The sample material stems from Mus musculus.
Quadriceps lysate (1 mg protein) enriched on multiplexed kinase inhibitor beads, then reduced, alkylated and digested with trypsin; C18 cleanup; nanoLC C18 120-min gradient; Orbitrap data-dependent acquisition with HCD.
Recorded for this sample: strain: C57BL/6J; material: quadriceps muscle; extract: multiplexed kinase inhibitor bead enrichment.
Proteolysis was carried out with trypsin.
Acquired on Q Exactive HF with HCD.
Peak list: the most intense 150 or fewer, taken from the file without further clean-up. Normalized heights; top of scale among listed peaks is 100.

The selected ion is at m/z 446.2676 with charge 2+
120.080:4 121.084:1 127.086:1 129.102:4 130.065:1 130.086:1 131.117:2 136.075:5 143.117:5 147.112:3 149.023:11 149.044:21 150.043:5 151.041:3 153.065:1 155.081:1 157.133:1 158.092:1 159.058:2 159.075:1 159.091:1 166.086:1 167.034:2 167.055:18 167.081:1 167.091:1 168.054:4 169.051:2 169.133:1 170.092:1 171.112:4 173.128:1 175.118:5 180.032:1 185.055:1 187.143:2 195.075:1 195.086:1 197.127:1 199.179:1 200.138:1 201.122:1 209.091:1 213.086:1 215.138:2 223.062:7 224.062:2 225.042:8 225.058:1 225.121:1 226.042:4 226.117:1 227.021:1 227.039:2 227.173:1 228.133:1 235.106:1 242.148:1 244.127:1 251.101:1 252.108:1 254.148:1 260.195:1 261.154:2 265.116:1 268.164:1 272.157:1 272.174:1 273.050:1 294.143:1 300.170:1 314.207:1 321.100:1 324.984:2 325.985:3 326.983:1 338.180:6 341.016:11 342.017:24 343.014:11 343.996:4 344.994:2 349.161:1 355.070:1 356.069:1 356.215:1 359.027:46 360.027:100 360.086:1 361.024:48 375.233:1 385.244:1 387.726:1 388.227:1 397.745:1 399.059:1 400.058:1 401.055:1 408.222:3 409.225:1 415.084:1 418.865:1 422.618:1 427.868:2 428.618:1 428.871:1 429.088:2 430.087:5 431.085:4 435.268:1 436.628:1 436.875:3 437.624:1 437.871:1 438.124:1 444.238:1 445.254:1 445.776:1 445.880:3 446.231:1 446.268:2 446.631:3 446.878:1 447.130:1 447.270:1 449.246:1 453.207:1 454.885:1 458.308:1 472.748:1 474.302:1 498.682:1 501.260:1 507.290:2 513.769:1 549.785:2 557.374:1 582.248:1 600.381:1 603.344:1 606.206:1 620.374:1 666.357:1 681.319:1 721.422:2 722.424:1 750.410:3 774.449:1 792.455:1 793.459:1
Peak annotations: immonium F (120.080) | immonium F iso1 (121.084) | y1-H2O+ (129.102) | y1-NH3+ (130.086) | a2+ (143.117) | y1+ (147.112) | b2+ (171.112) | y2-NH3+ (244.127) | y4++ (254.148) | y2+ (261.154) | b3+ (272.157) | b4+ (385.244) | y7-H2O++ (387.726) | y7-H2O++ iso1 (388.227) | y3+ (408.222) | y3+ iso1 (409.225) | precursor++ (446.268) | y4+ (507.290) | y5-NH3+ (603.344) | y5+ (620.374) | y6+ (721.422) | y6+ iso1 (722.424) | y7-H2O+ (774.449) | y7+ (792.455) | y7+ iso1 (793.459)
Interpretation: VATLVFNK - very likely
Formula: C42H70N10O11
Calculated monoisotopic mass: 890.5226 Da
Precursor mass error: -2.1 ppm
Share of listed intensity explained: 9%
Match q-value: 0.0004
Neutral mass: 890.521 Da
Specificity: one end was not made by the enzyme
Order not shown by the fragments: none